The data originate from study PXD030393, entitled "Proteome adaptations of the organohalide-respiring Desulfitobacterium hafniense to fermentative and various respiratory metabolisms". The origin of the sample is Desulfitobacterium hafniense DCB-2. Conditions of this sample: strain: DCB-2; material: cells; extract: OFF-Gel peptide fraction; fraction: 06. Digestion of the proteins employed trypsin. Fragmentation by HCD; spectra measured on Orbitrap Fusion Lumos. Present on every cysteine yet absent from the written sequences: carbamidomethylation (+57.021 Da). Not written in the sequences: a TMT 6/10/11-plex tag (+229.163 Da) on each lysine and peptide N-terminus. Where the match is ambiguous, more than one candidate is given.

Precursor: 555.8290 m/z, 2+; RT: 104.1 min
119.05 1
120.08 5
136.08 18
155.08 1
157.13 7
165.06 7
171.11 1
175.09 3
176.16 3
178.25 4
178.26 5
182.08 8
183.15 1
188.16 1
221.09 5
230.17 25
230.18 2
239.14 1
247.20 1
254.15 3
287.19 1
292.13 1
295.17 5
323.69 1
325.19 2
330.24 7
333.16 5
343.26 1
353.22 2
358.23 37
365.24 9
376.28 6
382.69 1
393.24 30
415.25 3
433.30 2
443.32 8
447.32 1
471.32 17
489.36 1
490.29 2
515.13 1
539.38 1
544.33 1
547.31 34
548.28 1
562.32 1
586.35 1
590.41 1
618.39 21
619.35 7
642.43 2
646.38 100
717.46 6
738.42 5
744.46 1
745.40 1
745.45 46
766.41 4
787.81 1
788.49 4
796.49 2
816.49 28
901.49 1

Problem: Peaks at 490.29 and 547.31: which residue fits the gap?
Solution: A gap of 57.02 fits glycine (G), residue mass 57.02.

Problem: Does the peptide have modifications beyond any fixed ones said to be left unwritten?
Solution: None.

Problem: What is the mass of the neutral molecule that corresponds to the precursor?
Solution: The expression (m/z − 1.00728) × 2 evaluates to 1109.643 Da.

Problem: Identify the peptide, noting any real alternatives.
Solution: YPGVVAIY
Certainty: near certain

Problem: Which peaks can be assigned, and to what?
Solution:
immonium Y 136.08
internal-PG 155.08
internal-VA 171.11
y1 182.08
whole tag 230.17
internal-PGV 254.15
y2 295.17
internal-PGVV 353.22
a1 365.24
b1 393.24
b2 490.29
b3 547.31
a4 618.39
b4 646.38
a5 717.46
b5 745.45
a6 788.49
b6 816.49

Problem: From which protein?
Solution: Aconitate hydratase domain protein (Dhaf_1133, B8FZW9), residues 200 to 207.

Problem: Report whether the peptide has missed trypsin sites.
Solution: The peptide contains none.

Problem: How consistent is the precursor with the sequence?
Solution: The theoretical value, m/z 555.8235, yields a relative error of +9.9 ppm.

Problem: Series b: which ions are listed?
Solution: b1, b2, b3, b4, b5 and b6.